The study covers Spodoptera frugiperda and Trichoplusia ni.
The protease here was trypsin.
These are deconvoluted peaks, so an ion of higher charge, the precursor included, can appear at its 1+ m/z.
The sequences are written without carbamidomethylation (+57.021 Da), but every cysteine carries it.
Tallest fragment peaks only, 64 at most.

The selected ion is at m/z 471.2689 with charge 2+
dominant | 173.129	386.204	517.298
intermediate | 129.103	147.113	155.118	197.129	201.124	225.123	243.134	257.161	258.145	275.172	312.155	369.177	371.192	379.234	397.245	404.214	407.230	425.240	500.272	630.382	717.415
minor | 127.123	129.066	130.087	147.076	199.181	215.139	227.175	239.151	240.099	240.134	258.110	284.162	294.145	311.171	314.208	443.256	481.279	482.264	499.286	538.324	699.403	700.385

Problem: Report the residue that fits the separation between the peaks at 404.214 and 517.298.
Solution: Here the gap is 113.084, a match for leucine or isoleucine (L/I) with its residue mass of 113.084.

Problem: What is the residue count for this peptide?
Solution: Residue count: 8.

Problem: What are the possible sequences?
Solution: (pyro)-QLSILEQK
Posterior probability: 99%

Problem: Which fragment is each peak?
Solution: y1-H2O = 129.10, y1-NH3 = 130.09, y1 = 147.11, int(LS-CO) = 173.13, a2 = 197.13, int(IL-CO) = 199.18, int(LS) = 201.12, int(LE-CO) = 215.14, b2 = 225.12, int(IL) = 227.18, int(EQ-H2O) = 240.10, int(LE) = 243.13, y2-H2O = 257.16, int(EQ) = 258.11, y2-NH3 = 258.15, y2 = 275.17, a3 = 284.16, b3-H2O = 294.15, b3 = 312.16, int(LSI) = 314.21, int(LEQ) = 371.19, y3-H2O = 386.20, a4 = 397.25, y3 = 404.21, b4-H2O = 407.23, b4 = 425.24, y4-H2O = 499.29, y4-NH3 = 500.27, y4 = 517.30, b5 = 538.32, y5 = 630.38, y6-H2O = 699.40, y6-NH3 = 700.39, y6 = 717.42

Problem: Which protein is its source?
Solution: V-type proton ATPase subunit H isoform X1 (LOC113492751, A0A7E5VD25, Trichoplusia ni), residues 372 to 379.